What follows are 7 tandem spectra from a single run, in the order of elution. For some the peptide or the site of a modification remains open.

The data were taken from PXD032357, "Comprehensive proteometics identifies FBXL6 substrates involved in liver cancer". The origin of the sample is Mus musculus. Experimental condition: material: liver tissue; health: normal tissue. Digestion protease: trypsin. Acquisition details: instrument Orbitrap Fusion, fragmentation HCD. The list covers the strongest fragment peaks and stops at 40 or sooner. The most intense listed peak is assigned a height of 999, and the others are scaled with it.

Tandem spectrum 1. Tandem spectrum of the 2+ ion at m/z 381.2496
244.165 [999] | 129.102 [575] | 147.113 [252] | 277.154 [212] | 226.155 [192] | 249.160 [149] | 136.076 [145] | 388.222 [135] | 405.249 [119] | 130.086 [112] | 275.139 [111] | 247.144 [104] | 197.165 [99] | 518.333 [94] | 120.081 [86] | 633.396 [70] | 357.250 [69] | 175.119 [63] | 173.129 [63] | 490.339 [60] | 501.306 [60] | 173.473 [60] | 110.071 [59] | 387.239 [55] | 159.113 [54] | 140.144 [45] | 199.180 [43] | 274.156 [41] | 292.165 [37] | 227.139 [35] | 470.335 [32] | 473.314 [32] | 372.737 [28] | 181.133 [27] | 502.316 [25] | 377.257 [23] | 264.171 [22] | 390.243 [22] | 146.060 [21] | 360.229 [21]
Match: PPPLLPK (25%); else PPPIIPK (25%)
These differ only by I and L, which have the same mass.
Fragment assignments, assuming the first: 147.113 -> y1 | 244.165 -> y2 | 357.250 -> y3 | 470.335 -> y4 | 292.165 -> b3 | 405.249 -> b4 | 518.333 -> b5 | 129.102 -> y1-H2O | 130.086 -> y1-NH3 | 226.155 -> y2-H2O | 227.139 -> y2-NH3 | 274.156 -> b3-H2O | 387.239 -> b4-H2O | 264.171 -> a3 | 377.257 -> a4 | 490.339 -> a5 | 372.737 -> precursor-NH3^2

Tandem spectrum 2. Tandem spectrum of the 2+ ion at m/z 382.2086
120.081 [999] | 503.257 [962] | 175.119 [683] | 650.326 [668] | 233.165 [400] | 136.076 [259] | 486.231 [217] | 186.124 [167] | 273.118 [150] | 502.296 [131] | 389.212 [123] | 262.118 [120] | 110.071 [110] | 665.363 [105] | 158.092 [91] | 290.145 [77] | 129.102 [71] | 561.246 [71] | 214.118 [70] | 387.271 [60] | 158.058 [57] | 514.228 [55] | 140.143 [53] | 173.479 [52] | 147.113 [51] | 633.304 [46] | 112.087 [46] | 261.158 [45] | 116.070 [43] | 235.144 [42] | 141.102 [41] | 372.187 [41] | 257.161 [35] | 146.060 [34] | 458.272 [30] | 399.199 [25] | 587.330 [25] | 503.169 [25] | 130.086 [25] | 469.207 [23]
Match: FGGLQNK (35%)
Fragment assignments: 147.113 -> y1 | 261.158 -> y2 | 389.212 -> y3 | 502.296 -> y4 | 262.118 -> b3 | 503.257 -> b5 | 129.102 -> y1-H2O | 130.086 -> y1-NH3 | 372.187 -> y3-NH3 | 486.231 -> b5-NH3 | 120.081 -> imm(F)

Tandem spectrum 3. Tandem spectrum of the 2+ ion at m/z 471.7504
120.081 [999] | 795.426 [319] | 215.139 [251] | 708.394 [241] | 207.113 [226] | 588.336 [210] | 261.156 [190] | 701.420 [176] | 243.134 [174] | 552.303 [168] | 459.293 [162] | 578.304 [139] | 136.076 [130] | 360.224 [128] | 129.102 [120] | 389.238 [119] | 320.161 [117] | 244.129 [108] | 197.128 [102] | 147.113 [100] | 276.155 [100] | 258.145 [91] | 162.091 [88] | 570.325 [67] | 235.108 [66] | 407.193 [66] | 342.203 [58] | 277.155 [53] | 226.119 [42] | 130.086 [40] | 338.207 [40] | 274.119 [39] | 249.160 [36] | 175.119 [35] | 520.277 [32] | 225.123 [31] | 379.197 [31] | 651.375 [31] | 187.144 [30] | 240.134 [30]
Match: FSGVYLEK (99%)
Calculated mass: 941.4858 Da
Precursor mass error: +0.4 ppm
Bond coverage: 7 of 7
Fragment assignments: 147.113 -> y1 | 276.155 -> y2 | 389.238 -> y3 | 552.303 -> y4 | 651.375 -> y5 | 708.394 -> y6 | 795.426 -> y7 | 235.108 -> b2 | 129.102 -> y1-H2O | 130.086 -> y1-NH3 | 258.145 -> y2-H2O | 274.119 -> b3-H2O | 207.113 -> a2 | 215.139 -> internal-LE-CO | 225.123 -> internal-LE-H2O | 226.119 -> internal-SGV-H2O | 243.134 -> internal-LE | 244.129 -> internal-SGV | 249.160 -> internal-YL-CO | 277.155 -> internal-YL | 320.161 -> internal-GVY | 407.193 -> internal-SGVY | 120.081 -> imm(F) | 136.076 -> imm(Y)

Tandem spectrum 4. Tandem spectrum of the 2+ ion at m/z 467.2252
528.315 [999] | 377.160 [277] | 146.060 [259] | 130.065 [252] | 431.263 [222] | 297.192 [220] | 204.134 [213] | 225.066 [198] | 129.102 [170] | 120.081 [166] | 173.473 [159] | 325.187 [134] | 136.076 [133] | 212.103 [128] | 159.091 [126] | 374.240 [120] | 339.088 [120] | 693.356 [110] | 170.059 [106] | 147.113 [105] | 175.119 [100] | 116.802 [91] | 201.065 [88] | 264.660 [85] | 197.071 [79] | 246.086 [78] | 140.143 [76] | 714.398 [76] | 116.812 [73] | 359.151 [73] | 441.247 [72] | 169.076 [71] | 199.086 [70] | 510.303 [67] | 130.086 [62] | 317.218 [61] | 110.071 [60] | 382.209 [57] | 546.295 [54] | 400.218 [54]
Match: unidentified

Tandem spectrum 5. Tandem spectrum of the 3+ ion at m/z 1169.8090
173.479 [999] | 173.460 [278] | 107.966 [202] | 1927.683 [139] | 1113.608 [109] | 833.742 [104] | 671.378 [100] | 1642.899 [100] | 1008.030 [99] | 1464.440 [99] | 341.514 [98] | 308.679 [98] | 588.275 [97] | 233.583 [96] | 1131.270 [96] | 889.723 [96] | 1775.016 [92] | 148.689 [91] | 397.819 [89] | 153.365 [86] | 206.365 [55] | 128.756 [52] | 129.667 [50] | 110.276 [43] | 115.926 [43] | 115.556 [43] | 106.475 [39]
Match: no peptide assigned

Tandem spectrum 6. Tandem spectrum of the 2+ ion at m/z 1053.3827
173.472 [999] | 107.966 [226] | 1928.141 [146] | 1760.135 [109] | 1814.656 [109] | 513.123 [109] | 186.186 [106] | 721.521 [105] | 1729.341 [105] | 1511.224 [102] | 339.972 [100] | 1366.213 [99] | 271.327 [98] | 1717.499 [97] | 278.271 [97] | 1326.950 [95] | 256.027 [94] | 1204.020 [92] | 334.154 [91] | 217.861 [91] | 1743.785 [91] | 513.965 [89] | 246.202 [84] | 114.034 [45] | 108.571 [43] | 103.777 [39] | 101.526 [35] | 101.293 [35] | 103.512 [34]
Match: no reliable match

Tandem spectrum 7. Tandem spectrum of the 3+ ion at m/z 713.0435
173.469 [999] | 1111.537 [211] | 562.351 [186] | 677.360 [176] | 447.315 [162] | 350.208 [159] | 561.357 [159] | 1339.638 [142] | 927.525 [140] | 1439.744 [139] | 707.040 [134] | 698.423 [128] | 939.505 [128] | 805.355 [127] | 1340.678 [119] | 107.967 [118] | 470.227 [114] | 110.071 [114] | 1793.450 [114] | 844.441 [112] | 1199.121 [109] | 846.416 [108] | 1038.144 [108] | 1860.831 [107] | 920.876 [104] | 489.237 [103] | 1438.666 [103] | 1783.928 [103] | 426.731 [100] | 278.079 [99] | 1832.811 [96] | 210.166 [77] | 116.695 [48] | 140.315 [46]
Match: no reliable match